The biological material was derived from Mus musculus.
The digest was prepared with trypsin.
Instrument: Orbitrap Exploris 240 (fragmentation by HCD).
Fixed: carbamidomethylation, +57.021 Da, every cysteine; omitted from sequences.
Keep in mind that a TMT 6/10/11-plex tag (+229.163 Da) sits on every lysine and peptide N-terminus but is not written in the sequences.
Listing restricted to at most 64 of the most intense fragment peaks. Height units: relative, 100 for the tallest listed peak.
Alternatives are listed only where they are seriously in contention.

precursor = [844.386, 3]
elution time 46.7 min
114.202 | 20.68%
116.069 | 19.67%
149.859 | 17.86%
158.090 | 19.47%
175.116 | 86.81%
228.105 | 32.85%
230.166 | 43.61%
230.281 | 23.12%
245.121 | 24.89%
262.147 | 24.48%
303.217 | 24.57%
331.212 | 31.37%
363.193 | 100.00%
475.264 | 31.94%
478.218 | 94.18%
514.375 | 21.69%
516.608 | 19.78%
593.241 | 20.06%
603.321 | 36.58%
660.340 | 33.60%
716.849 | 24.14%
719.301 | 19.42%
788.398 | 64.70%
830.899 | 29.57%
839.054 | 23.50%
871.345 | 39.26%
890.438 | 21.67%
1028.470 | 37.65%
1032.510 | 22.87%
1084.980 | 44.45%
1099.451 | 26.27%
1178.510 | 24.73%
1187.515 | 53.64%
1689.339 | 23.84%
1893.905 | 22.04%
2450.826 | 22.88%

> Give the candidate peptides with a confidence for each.
TGSQGQCTQVRVEFMDDTSR
Reliability: 99%

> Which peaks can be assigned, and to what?
y1 +R 175.116
y2 +S 262.147
y3 +T 363.193
y4 +D 478.218
y5 +D 593.241
y7 +FM 871.345
y9 +VE 1099.451
b1 +T 331.212
b3 +GS 475.264
b4 +Q 603.321
b5 +G 660.340
b6 +Q 788.398
b11^2 716.849
b13^2 +VE 830.899
b17^2 1084.980
y1-NH3 158.090
y2-NH3 245.121
a1 303.217
whole tag 230.166

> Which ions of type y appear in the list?
y1, y2, y3, y4, y5, y7 and y9.

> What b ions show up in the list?
b1, b3, b4, b5, b6, b11, b13 and b17.